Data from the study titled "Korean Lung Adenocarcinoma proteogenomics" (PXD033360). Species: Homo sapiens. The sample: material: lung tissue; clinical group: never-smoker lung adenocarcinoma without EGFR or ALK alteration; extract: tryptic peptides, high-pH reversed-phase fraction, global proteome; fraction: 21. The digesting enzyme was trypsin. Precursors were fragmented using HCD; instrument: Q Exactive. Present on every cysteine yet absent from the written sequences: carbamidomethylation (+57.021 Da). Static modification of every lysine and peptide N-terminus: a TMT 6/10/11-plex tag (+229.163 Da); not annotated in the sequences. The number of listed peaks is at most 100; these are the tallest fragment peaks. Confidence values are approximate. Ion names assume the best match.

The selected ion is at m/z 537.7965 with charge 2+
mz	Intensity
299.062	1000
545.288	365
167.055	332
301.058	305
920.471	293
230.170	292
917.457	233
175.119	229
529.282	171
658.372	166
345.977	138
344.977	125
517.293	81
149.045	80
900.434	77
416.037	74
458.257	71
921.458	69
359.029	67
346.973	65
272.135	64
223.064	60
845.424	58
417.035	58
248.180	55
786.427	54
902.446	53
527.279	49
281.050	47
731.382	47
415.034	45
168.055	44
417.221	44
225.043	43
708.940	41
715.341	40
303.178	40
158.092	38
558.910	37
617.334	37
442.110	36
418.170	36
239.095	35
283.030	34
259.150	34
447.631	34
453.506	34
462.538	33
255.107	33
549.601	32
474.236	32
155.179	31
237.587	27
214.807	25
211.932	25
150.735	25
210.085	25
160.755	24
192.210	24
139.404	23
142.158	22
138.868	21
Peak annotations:
* 158.092 = y1-NH3
* 175.119 = y1
* 230.170 = intact tag
* 272.135 = y2-NH3
* 417.221 = y3
* 458.257 = b2
* 517.293 = a3
* 527.279 = b3-H2O
* 529.282 = p-NH3++
* 545.288 = b3
* 617.334 = y5
* 658.372 = b4
* 731.382 = y6
* 786.427 = b5
Candidate: NNSIQNR
Conf.: good
Not ruled out: nothing close
Modified residues: only the fixed ones | Formula: C40[13C]4H76N15[15N]O15 | Calculated monoisotopic mass: 1073.5781 Da | Intensity explained: 29% | Cleavages seen: 6 of 6 | Protein's organism: Homo sapiens | Neutral mass: 1073.578 Da